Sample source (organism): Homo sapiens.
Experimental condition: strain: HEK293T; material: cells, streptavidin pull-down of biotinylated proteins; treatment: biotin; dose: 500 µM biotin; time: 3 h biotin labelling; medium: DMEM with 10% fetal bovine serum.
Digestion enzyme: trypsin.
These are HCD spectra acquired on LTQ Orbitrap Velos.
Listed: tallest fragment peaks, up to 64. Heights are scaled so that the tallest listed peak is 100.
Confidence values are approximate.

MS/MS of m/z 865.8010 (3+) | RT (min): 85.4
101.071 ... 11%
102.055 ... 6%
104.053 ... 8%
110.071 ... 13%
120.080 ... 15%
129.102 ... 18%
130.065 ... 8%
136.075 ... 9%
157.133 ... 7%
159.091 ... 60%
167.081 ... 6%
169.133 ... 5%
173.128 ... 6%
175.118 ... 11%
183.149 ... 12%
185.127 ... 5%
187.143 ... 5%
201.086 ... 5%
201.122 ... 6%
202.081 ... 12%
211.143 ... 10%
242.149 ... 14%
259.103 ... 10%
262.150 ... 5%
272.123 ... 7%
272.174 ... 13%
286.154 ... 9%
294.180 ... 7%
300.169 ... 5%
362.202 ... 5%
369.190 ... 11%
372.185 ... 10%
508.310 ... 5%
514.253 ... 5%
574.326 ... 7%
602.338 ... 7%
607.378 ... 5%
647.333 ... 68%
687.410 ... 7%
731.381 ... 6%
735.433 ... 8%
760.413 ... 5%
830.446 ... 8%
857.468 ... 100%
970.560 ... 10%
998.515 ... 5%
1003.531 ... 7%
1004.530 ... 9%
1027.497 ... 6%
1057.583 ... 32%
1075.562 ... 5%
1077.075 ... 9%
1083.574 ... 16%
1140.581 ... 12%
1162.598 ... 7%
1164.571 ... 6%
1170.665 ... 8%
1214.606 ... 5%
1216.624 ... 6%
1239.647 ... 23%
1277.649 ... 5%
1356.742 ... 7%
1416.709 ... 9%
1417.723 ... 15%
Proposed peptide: LQKDLENEGLVWISLPLPSTSQK
Reliability: 0.99
Modified residues: none
Bonds covered: 11 of 22
Measured neutral mass: 2594.381 Da
Residues whose order the peaks leave open: L1-Q2, K3-G9, P18-T20, S21-K23
Matched peaks:
- immonium Q, 101.071
- immonium E, 102.055
- y1-H2O, 129.102
- immonium W, 159.091
- internal IS-CO, 173.128
- internal LP-CO, 183.149
- internal IS, 201.122
- internal LP, 211.143
- b2, 242.149
- internal WI-CO, 272.174
- internal VW, 286.154
- internal WI, 300.169
- y3, 362.202
- internal QKD, 372.185
- b9^2+, 514.253
- y6, 647.333
- y7, 760.413
- y8, 857.468
- y9, 970.560
- b9, 1027.497
- y10, 1057.583
- b10, 1140.581
- y11, 1170.665
- b22-NH3^2+, 1216.624
- b11, 1239.647
- y12, 1356.742
Likely co-fragmented peptide: LQVEHPVTEMITGTDLVEWQLR (3+), giving y1 175.118, y4 602.338, y5 731.381, y6 830.446, b10 1164.571, b11 1277.649